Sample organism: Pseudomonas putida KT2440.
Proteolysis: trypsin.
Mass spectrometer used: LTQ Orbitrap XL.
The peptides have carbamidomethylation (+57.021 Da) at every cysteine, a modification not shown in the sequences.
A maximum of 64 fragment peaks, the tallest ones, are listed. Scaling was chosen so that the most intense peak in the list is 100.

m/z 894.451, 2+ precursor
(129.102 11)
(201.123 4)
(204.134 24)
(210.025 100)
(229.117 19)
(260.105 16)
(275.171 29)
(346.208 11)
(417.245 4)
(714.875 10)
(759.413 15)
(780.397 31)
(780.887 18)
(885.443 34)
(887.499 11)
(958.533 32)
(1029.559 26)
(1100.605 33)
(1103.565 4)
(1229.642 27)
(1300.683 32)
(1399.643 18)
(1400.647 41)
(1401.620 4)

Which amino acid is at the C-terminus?
Lysine, symbol K.

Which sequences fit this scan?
{"EVMQAEAAAKAEAAAAAGK": 0.99}

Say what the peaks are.
y1-H2O at 129.102, a2 at 201.123, y2 at 204.134, b2 at 229.117, int MQ at 260.105, y3 at 275.171, y4 at 346.208, y5 at 417.245, y16++ at 714.875, y17++ at 780.397, prec-H2O++ at 885.443, y10 at 887.499, y11 at 958.533, y12 at 1029.559, y13 at 1100.605, y14 at 1229.642, y15 at 1300.683